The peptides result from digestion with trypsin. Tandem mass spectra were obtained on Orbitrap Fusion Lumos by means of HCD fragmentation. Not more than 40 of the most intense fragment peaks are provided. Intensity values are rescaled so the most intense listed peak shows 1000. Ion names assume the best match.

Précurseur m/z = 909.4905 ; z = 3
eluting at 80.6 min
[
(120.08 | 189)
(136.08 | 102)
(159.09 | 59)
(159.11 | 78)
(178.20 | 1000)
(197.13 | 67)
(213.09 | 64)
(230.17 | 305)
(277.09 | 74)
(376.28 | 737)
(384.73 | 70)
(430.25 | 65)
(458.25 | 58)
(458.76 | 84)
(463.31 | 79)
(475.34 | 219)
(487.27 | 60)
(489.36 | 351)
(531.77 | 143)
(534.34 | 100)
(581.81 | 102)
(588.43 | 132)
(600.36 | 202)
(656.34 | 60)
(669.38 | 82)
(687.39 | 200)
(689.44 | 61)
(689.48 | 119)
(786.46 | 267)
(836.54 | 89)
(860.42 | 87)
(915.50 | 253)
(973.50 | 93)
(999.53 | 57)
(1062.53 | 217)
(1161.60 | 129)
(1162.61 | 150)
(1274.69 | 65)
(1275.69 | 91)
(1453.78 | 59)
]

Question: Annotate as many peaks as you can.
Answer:
376.28,y1+ +K(+229.16)
489.36,y2+ +L
588.43,y3+ +V
689.48,y4+ +T
836.54,y5+ +F
430.25,b2+ +(+229.16)-AE
487.27,b3+ +G
600.36,b4+ +I
687.39,b5+ +S
786.46,b6+ +V
915.50,b7+ +E
1062.53,b8+ +M(+15.99)
1161.60,b9+ +V
1274.69,b10+ +I
669.38,b5-H2O+
277.09,int. EM(+15.99)
120.08,imm. F
230.17,intact tag
1162.61,b9+ isotope
1275.69,b10+ isotope

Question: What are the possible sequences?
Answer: (+229.16)-AEGISVEM(+15.99)VIVEDDSAFTVLK(+229.16) (99%)

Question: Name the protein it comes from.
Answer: Triokinase/FMN cyclase (Tkfc, Q8VC30), residues 127 to 147.